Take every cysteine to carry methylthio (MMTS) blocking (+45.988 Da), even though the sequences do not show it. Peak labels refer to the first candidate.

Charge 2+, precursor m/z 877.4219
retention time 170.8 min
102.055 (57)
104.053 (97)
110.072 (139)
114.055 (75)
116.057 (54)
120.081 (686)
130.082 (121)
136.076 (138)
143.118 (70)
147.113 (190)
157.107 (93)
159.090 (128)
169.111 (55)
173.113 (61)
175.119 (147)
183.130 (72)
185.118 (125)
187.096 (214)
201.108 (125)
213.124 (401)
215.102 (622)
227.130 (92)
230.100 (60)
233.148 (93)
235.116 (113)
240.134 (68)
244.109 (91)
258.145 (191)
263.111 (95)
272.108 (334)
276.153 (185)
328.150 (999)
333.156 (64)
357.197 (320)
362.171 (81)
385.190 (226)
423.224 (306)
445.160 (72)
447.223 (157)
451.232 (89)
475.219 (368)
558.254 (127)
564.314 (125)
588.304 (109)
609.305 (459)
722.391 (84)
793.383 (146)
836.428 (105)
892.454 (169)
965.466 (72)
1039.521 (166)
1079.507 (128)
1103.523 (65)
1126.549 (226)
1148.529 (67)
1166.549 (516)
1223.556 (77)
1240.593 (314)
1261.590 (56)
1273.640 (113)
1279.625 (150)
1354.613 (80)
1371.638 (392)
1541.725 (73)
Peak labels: 147.113 -> y1, 276.153 -> y2, 423.224 -> y3, 609.305 -> y4, 722.391 -> y5, 836.428 -> y6, 965.466 -> y7, 1079.507 -> y8, 1166.549 -> y9, 1279.625 -> y10, 1541.725 -> y12, 114.055 -> b1, 213.124 -> b2, 328.150 -> b3, 475.219 -> b4, 588.304 -> b5, 258.145 -> y2-H2O, 1148.529 -> y9-H2O, 447.223 -> a4, 215.102 -> internal VD, 362.171 -> internal VDF, 102.055 -> E immonium, 120.081 -> F immonium, 159.090 -> W immonium
Sequences that fit:
1) [+42.0106]-AVDFLSNENIWFEK 99%
Modified residues: acetylation on the N-terminus
Theoretical neutral mass: 1752.8359 Da
Mass error: -3.8 ppm
Matched intensity: 54%
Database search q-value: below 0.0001
Protein's organism: Gallus gallus
Order taken from the database: none

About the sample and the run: Material from Gallus gallus was analysed. Sample details: strain: specific-pathogen-free White Leghorn; material: spleen; time: 4 days post-infection. Protease for the digest: trypsin. Recorded on Q Exactive.